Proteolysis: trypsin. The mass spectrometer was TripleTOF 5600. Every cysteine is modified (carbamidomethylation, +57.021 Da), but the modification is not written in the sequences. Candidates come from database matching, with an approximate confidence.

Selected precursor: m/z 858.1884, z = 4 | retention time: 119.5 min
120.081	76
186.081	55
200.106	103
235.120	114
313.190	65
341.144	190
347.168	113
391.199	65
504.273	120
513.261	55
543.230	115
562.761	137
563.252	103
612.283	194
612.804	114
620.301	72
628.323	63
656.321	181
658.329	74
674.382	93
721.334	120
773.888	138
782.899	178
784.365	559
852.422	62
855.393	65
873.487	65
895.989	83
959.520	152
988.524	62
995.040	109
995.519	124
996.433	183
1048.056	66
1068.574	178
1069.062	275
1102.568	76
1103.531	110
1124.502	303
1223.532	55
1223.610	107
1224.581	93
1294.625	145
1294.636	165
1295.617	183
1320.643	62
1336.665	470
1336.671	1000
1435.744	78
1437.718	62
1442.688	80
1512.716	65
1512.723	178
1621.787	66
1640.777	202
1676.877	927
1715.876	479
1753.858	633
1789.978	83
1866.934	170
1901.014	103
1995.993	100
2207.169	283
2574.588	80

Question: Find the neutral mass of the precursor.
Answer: 3428.724 Da, which is the difference m/z − 1.00728 multiplied by 4.

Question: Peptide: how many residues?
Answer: Number of residues: 31.

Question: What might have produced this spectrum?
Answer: NAGYHLQPDQVAFAQLLQVPHNDAQGIISER [99%]

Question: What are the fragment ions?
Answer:
  120.08 imm F
  200.11 internal AQ
  235.12 internal PH
  313.19 internal AQL
  341.14 internal QPD
  391.20 y3
  504.27 y4
  543.23 b5
  562.76 b10(2+)
  612.28 b11(2+)
  620.30 y11(2+)
  628.32 a6
  656.32 b6
  674.38 y6
  721.33 b13(2+)
  773.89 y14-NH3(2+)
  784.37 b7
  873.49 y8
  959.52 y17(2+)
  988.52 y9
  995.04 y18(2+)
  1068.57 y19(2+)
  1102.57 y10
  1124.50 b10
  1294.63 b12
  1295.62 b12 M+1
  1336.67 y12
  1435.74 y13
  1512.72 b14
  1640.78 b15
  1676.88 y15
  1753.86 b16
  1789.98 y16
  1866.93 b17
  1901.01 y17-NH3
  2207.17 y20

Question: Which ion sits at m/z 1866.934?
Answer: The m/z 1866.934 peak is b17, meaning the first 17 residues (NAGYHLQPDQVAFAQLL), charge 1+.

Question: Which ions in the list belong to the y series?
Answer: y3, y4, y6, y8, y9, y10, y11, y12, y13, y15, y16, y17, y18, y19 and y20.

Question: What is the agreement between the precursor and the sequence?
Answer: The error is +0.6 ppm relative to the theoretical m/z of 858.1879.

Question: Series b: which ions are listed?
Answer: b5, b6, b7, b10, b11, b12, b13, b14, b15, b16 and b17.